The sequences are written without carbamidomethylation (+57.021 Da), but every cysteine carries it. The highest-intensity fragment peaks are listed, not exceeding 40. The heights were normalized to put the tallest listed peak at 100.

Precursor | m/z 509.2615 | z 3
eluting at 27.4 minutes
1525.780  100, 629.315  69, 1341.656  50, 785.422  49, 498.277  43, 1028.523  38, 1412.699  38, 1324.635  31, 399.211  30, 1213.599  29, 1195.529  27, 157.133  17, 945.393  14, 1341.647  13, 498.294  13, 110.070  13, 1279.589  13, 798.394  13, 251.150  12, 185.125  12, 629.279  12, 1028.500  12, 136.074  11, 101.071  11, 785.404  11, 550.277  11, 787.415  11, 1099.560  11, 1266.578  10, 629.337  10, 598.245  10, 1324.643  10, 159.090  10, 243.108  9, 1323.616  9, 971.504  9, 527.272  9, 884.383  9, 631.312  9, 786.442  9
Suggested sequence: LAQNAGWGVMVSHR
Estimated confidence: 0.99
Mods: none | Molecular formula: C66H104N22O18S | Calculated mass: 1524.7620 Da | Mass error: +0.5 ppm | Matched intensity: 61% | Bonds covered: 10 of 13 | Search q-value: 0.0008 | Protein: Enolase (ENO1_1, A0A095AJN4) | Location: 360-373 | Taxon: Schistosoma haematobium | Precursor neutral mass: 1524.763 Da
Fragment ions: 1525.780 precursor; 629.315 y5; 498.277 y4; 1412.699 y13; 1324.635 y12-NH3; 399.211 y3; 1213.599 y11; 157.133 a2; 1341.647 y12; 110.070 imm. H; 798.394 b8; 185.125 b2; 1028.500 b10; 101.071 imm. Q; 785.404 y7; 550.277 y10++; 1099.560 y10; 159.090 imm. W; 243.108 int(QN); 1323.616 y12-H2O; 971.504 y8

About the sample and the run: The biological material was derived from Schistosoma haematobium. Sample conditions: strain: Egyptian strain. Proteins were cut into peptides with trypsin. Spectra were acquired on TripleTOF 5600.